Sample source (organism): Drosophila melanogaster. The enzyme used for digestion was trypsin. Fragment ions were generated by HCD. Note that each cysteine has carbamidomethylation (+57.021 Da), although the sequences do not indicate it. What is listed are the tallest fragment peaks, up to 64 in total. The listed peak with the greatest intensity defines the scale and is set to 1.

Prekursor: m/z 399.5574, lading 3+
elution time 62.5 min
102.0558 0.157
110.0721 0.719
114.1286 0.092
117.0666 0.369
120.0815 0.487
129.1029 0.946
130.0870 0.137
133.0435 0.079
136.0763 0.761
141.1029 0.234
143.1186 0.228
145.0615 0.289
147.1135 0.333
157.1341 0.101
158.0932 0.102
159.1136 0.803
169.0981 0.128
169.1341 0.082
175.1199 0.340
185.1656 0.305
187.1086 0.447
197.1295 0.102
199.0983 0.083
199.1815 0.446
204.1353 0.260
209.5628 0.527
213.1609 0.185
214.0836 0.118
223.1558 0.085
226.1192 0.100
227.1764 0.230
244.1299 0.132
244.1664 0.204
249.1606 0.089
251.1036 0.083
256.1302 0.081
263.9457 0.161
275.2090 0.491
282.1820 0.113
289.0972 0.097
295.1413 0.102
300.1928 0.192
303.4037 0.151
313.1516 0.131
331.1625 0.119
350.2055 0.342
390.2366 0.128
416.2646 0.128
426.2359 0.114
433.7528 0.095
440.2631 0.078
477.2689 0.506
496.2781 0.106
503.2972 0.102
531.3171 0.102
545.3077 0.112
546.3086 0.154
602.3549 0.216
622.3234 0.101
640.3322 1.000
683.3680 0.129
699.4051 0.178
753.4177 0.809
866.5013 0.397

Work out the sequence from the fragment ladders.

At charge 3+, a precursor m/z of 399.5574 gives a neutral mass of 1195.650 Da.

Series: y; read from: C-terminus; start: water plus a proton (19.018):
y1 147.1135: +128.0957 = K
y2 275.2090: +128.0955 = K
y3 390.2366: +115.0276 = D
y4 477.2689: +87.0323 = S
y5 640.3322: +163.0633 = Y
y6 753.4177: +113.0855 = L/I
y7 866.5013: +113.0836 = L/I
Gap from the last y ion to MH+: 330.16 = an unresolved gap

Beginning at a proton (1.007), read the b ions from the N-terminus:
b2 145.0615: +144.0542 = a gap that may be G + S (this step gives no order)
b4 331.1625: +186.1010 = a gap that may be S + V (this step gives no order)

Sequence with mass gaps: {144.0542}{186.1010}LLYSDKK. L = Leu or Ile.

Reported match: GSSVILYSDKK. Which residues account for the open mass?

144.0542 Da is GS, whose residues add up to 144.053.
186.1010 Da is SV, whose residues add up to 186.100.
The whole peptide comes to 1195.645 Da, against 1195.650 measured.

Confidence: 99%
Assignments: y_5 at 640.33; y_1-18 at 129.10; y_6 at 753.42; Y immonium at 136.08; y_4 at 477.27; y_2 at 275.21; y_3-17(2+) at 187.11; y_7 at 866.50; a_2 at 117.07; y_1 at 147.11; b_2 at 145.06; internal SVI at 300.19; y_1-17 at 130.09; b_4-18 at 313.15; y_3 at 390.24; b_4 at 331.16; b_3-18 at 214.08; b_5-18 at 426.24; internal SVI-18 at 282.18; y_5-18 at 622.32; y_7(2+) at 433.75